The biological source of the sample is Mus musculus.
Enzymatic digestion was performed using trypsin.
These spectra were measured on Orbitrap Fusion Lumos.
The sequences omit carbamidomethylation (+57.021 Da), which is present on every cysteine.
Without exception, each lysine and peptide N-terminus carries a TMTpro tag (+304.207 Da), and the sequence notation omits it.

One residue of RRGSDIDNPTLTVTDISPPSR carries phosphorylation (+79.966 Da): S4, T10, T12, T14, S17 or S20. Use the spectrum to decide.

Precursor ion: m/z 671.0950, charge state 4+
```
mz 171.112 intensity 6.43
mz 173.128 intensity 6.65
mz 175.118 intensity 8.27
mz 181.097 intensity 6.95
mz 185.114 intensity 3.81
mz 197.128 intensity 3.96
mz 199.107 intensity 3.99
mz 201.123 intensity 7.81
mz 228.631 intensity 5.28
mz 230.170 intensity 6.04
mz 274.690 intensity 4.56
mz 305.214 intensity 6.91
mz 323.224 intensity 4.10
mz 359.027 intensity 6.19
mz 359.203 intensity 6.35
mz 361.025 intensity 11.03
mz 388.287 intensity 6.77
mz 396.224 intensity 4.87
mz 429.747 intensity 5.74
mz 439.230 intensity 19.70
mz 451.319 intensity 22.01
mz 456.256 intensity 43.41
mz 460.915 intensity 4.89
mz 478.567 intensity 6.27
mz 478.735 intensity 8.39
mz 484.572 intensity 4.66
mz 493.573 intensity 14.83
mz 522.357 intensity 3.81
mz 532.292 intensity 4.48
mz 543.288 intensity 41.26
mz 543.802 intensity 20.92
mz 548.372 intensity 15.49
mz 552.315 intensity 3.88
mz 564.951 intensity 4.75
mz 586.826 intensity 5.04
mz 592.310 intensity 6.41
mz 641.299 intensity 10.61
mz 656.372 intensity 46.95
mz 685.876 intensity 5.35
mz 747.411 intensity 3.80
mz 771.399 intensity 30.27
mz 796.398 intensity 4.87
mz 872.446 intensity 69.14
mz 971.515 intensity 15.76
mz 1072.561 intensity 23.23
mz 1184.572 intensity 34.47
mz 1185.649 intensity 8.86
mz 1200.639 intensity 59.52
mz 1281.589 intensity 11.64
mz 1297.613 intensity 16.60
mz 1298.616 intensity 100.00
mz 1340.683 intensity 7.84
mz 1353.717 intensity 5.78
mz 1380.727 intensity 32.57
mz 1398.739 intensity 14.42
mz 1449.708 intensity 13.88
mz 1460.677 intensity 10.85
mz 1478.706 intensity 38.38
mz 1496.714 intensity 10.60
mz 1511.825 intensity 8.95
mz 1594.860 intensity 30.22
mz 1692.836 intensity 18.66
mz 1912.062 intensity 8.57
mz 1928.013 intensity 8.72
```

With the modification at S4, the peptide reads RRGS(ph)DIDNPTLTVTDISPPSR. The assignment to S4 agrees with b5++ at 478.735, b7 at 1184.572 and b8 at 1298.616, while the assignment to T10 does not. Placement on S4 fits y10 at 1072.561, b7 at 1184.572 and b8 at 1298.616; placement on T12 does not. A fit to y8 at 872.446, b7 at 1184.572 and b8 at 1298.616 is obtained with S4 and not with T14.

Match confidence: high
Fragment ions: b8 1298.62, y8 872.45, b8-H3PO4 1200.64, y6 656.37, y4 456.26, y5 543.29, b10-H2O 1478.71, b7 1184.57, y7 771.40, y10 1072.56, b7-H3PO4++ 543.80, y4-NH3 439.23, b12-H2O 1692.84, y9 971.52, b10-H3PO4 1398.74, b8-NH3 1281.59, b8-NH3++ 641.30, b10 1496.71, b11-H3PO4 1511.83, y11 1185.65, b15-H3PO4 1928.01, b5++ 478.74, y1 175.12, internal TV 201.12, internal PT-H2O 181.10, whole tag 305.21, internal TV-CO 173.13, internal PT-CO 171.11, y3 359.20, b5-H3PO4++ 429.75, y4++ 228.63, b11-H2O++ 796.40, internal PT 199.11